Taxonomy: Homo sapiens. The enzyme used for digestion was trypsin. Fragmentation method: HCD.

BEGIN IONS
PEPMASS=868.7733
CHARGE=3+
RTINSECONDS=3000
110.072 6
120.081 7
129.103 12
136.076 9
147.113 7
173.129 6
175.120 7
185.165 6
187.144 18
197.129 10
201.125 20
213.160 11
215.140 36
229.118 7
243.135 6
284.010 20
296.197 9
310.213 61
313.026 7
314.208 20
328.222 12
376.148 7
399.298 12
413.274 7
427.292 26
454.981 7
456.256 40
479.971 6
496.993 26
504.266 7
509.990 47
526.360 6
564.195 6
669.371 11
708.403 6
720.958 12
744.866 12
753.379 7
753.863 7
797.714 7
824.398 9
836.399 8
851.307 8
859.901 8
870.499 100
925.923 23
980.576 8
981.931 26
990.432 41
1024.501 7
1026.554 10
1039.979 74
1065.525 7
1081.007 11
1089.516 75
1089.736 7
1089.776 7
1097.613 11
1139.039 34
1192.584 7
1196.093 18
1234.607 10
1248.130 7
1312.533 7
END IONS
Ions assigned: 110.072 -> immonium H, 120.081 -> immonium F, 175.120 -> y1, 185.165 -> internal LV-CO, 187.144 -> a2, 197.129 -> b2-H2O, 201.125 -> internal VE-CO, 213.160 -> internal LV, 215.140 -> b2, 229.118 -> internal VE, 296.197 -> internal TLV-H2O, 310.213 -> b3-H2O, 314.208 -> internal TLV, 328.222 -> b3, 399.298 -> a4, 413.274 -> internal TLVV, 427.292 -> b4, 526.360 -> b5, 669.371 -> y5, 744.866 -> y12-NH3(2+), 753.379 -> y12(2+), 859.901 -> y14-NH3(2+), 925.923 -> y15(2+), 981.931 -> y16-NH3(2+), 990.432 -> y16(2+), 1039.979 -> y17(2+), 1081.007 -> y18-NH3(2+), 1089.516 -> y18(2+), 1139.039 -> y19(2+), 1192.584 -> y9
Sequence: LTLVVVEDDDQGKEQEHTFVFR - 90%
Share of listed intensity explained: 57% | Cleavages seen: 10 of 21 | Observed mass: 2603.298 Da